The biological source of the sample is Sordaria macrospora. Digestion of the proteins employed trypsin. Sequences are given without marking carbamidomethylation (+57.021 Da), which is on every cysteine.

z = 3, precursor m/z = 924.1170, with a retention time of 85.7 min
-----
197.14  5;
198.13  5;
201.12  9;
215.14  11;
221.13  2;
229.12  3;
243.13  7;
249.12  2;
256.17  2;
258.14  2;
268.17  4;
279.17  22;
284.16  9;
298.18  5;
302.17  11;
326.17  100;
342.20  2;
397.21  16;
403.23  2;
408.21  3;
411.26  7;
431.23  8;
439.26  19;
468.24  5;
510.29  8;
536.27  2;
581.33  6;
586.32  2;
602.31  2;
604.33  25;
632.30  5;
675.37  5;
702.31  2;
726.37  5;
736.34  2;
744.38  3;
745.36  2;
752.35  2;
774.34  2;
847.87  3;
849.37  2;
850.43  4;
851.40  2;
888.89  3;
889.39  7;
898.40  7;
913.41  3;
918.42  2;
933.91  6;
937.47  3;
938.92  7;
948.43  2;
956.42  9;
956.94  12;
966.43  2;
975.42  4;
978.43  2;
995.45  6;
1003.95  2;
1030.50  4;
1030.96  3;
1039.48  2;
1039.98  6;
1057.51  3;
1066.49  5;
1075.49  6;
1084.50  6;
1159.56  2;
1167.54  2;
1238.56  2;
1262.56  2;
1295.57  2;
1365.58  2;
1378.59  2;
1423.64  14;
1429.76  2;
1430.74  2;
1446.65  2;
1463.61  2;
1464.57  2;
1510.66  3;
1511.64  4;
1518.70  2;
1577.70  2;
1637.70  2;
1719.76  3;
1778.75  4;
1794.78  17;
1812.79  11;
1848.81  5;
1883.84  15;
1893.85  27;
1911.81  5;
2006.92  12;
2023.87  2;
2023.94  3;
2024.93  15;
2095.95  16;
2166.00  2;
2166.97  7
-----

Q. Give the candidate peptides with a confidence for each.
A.
1) SLTFSNSEEDKGQSGSTGVLAAPVEIF | 0.99

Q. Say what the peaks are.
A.
b2: 201.12
int(LAA): 256.17
int(TGV): 258.14
int(APV): 268.17
y2: 279.17
b3-H2O: 284.16
b3: 302.17
int(PVE): 326.17
int(VEI): 342.20
int(APVE): 397.21
y3: 408.21
b4-H2O: 431.23
int(PVEI): 439.26
b5: 536.27
y5-H2O: 586.32
y5: 604.33
b6-H2O: 632.30
y6: 675.37
b8-NH3: 849.37
b19^2: 956.42
b21-H2O^2: 1039.48
b21-NH3^2: 1039.98
b22-NH3^2: 1075.49
b11: 1238.56
b12: 1295.57
b13: 1423.64
b14: 1510.66
b16-NH3: 1637.70
b18-H2O: 1794.78
b18: 1812.79
b19-H2O: 1893.85
b20-H2O: 2006.92
b20: 2024.93

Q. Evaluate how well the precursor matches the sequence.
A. The error is -1.9 ppm, given a calculated m/z of 924.1188.

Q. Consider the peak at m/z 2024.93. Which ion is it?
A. The peak at m/z 2024.93 comes from b20, that is, the first 20 residues (SLTFSNSEEDKGQSGSTGVL), charge 1+.